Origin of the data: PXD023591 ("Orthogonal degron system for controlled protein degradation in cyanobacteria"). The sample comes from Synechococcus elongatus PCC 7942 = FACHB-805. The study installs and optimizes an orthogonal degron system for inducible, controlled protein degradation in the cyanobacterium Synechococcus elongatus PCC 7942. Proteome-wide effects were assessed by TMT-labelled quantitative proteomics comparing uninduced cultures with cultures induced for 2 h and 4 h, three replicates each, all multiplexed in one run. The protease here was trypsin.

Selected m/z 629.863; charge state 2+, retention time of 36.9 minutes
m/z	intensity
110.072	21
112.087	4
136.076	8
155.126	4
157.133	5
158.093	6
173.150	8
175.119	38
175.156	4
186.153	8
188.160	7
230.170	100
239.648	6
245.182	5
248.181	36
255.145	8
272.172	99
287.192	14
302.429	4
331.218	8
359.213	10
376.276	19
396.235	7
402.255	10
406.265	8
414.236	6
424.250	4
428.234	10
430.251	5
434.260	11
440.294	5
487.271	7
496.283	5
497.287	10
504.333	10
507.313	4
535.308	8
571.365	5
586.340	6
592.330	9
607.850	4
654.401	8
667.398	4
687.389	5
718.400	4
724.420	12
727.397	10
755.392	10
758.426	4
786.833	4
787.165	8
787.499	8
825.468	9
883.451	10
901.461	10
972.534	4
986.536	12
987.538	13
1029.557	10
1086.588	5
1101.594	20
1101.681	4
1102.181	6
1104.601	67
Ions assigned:
  136.08 Imm-Y
  230.17 intact tag
  287.19 b1
  376.28 y1
  406.27 a2
  434.26 b2
  504.33 y2
  507.31 a3
  535.31 b3
  592.33 b4
  667.40 y3
  724.42 y4
  727.40 a5
  755.39 b5
  825.47 y5
  883.45 b6
  972.53 y6
Putative peptide: (+229.16)-GFTGYQK(+229.16)
Probability correct: 99%
Elemental formula: C53[13C]8H93N11[15N]2O15 | Theoretical neutral mass: 1257.7123 Da | Explained intensity: 31% | Cleavages seen: 6 of 6 | Source protein: Large ribosomal subunit protein uL3 (rplC, Q31L07) | Location: 118-124 | Measured neutral mass: 1257.711 Da | Stretches of unproven order: none